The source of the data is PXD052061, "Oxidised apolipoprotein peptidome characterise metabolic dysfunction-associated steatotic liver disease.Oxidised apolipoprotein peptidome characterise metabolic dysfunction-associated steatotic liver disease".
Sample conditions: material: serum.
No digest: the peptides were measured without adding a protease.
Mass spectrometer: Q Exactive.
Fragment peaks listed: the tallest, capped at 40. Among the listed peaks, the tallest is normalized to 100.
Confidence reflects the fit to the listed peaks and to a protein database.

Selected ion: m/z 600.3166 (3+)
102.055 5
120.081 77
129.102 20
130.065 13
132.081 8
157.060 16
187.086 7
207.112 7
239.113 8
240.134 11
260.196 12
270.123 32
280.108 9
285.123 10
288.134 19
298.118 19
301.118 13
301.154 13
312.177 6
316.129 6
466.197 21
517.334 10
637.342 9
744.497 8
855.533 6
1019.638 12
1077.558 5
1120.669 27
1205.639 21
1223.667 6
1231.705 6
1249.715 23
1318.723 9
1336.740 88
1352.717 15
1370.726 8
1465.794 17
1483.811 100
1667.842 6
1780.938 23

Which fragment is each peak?
260.20 y2 | 517.33 y4 | 744.50 y6 | 1120.67 y9 | 1249.72 y10 | 1336.74 y11 | 1483.81 y12 | 316.13 b2 | 1667.84 b13 | 855.53 y7-NH3 | 1231.71 y10-H2O | 1318.72 y11-H2O | 1465.79 y12-H2O | 298.12 b2-H2O | 102.06 a1 | 288.13 a2 | 120.08 imm F

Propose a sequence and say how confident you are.
EWFSETFQKVKEKL
Assignment confidence: 0.99